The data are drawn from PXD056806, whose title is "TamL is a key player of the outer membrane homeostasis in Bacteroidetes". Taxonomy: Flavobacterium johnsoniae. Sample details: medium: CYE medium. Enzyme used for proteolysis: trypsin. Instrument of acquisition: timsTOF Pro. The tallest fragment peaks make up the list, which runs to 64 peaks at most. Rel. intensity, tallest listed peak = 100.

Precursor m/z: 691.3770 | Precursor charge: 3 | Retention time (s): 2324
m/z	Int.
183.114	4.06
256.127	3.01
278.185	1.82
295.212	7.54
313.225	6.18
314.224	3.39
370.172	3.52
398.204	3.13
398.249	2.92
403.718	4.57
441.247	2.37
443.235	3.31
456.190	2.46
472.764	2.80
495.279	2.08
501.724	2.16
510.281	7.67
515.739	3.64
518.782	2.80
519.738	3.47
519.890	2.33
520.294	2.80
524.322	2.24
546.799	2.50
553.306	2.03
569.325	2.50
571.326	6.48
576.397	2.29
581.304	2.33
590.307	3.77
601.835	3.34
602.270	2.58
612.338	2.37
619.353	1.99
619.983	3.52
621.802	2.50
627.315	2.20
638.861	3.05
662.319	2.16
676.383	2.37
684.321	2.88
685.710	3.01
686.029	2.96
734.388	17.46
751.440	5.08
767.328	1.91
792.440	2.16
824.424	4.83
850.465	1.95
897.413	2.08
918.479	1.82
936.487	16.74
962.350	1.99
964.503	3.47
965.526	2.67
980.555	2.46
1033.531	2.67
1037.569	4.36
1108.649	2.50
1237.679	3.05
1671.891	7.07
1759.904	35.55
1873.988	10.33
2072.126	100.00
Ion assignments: precursor (2072.126), y_17 (1759.904), y_6 (734.388), y_8 (936.487), b_11-H2O^2 (510.281), b_3-H2O (295.212), y_5 (571.326), b_3 (313.225), b_7 (751.440), b_11 (1037.569), b_2-NH3 (183.114), y_11^2 (590.307), b_13 (1237.679), precursor-NH3^3 (685.710), y_10^2 (546.799), b_10 (980.555), y_11-H2O^2 (581.304), b_5 (524.322), b_13^2 (619.353), y_8-H2O (918.479)
Candidate: KAIPNLNAASGVTTYGRPNK, probability 0.99
Elemental formula: C90H150N28O28
Calculated mass: 2071.1174 Da
Bond coverage: 10 of 19
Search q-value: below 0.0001
From protein: RagB/SusD domain protein (Fjoh_3126, A5FF76)
Location: 190-209
Organism: Flavobacterium johnsoniae
Neutral mass: 2071.109 Da
Stretches of unproven order: K1-I3, P4-N5, L6-N7, G16-K20